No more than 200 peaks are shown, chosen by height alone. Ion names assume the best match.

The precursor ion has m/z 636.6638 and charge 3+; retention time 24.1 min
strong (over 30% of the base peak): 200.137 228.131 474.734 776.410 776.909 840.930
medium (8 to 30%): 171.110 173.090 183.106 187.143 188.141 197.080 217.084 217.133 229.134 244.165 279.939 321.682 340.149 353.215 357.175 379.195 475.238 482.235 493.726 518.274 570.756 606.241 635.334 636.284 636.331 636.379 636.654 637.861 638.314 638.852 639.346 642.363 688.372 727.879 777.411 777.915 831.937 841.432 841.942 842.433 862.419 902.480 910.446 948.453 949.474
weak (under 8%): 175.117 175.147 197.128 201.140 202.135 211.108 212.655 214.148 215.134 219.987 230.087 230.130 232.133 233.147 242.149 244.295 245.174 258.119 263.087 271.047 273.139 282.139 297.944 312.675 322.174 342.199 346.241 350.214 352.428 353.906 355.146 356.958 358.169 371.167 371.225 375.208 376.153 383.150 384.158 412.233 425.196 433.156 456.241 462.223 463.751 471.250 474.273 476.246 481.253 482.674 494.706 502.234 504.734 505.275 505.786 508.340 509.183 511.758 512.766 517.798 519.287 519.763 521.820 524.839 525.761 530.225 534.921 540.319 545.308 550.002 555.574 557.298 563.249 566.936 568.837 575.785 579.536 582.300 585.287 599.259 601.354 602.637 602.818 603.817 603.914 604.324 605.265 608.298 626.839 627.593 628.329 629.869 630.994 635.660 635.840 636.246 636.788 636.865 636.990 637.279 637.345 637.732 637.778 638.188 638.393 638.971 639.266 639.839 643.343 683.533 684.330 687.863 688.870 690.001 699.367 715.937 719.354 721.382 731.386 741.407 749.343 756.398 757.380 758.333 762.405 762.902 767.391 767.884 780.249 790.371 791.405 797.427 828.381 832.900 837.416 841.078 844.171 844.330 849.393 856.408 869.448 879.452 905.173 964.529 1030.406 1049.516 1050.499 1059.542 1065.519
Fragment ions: y1 = 175.117, y4 = 474.273, y5 = 545.308, y6 = 642.363, y6++ = 321.682, y7 = 757.380, y7++ = 379.195, y9++ = 471.250, y13++ = 727.879, y14++ = 776.410, y15++ = 840.930, b2 = 228.131, b3 = 357.175, b9++ = 519.763, y6-H2O++ = 312.675, y13-NH3++ = 719.354, y14-H2O++ = 767.391, y14-NH3++ = 767.884, y15-H2O++ = 831.937, b2-NH3 = 211.108, b3-NH3 = 340.149, b8-H2O = 949.474, a2 = 200.137, precursor-NH3+++ = 630.994, a2 isotope = 201.140, b2 isotope = 229.134, y14++ isotope = 776.909, y14++ 2nd isotope = 777.411, y14++ 3rd isotope = 777.915, y15++ isotope = 841.432, y15++ 2nd isotope = 841.942, y15++ 3rd isotope = 842.433
Peptide: NLEPLDREAIDPALEGR
Assignment confidence: 99%
Modified residues: none
Mass error: -2.8 ppm
Intensity explained: 37%
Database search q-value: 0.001
Precursor neutral mass: 1906.970 Da
Stretches of unproven order: N1-L2, L5-E8, L14-G16

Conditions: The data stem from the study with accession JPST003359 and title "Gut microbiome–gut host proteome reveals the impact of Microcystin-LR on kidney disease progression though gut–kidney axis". Sample conditions: treatment: no microcystin-LR. Digestion protease: trypsin.